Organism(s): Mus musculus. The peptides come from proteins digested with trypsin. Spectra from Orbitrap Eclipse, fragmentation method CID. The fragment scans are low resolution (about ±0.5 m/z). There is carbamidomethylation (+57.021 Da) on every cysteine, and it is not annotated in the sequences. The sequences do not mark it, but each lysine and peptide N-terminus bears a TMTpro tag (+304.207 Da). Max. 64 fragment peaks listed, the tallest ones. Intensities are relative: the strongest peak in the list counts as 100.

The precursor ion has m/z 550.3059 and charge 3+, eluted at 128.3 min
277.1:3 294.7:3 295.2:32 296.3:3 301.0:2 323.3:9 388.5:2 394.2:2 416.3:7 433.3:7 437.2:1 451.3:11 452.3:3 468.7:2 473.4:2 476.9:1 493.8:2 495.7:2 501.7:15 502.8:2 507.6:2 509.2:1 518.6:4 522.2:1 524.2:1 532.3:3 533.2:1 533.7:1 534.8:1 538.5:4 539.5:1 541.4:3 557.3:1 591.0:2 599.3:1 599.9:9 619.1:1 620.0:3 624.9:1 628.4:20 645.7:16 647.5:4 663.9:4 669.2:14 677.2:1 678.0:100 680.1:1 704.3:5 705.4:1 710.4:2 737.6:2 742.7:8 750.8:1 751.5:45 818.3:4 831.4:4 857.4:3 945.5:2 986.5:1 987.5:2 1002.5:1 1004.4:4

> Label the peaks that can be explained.
277.1 -> y2-H2O; 295.2 -> y2; 323.3 -> b3^2+; 451.3 -> y4; 452.3 -> y4 isotope; 501.7 -> b6^2+; 532.3 -> y5-H2O; 533.2 -> y5-H2O isotope; 541.4 -> b7-H2O^2+; 599.9 -> b8^2+; 628.4 -> b9^2+ or b3-NH3; 645.7 -> b3; 647.5 -> y6; 678.0 -> b10^2+; 704.3 -> y7; 705.4 -> y7 isotope; 742.7 -> b11-H2O^2+; 751.5 -> b11^2+; 818.3 -> y8; 831.4 -> b4; 1004.4 -> y9

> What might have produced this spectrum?
QIVWNGPVGVFE
Reliability: confident, 99%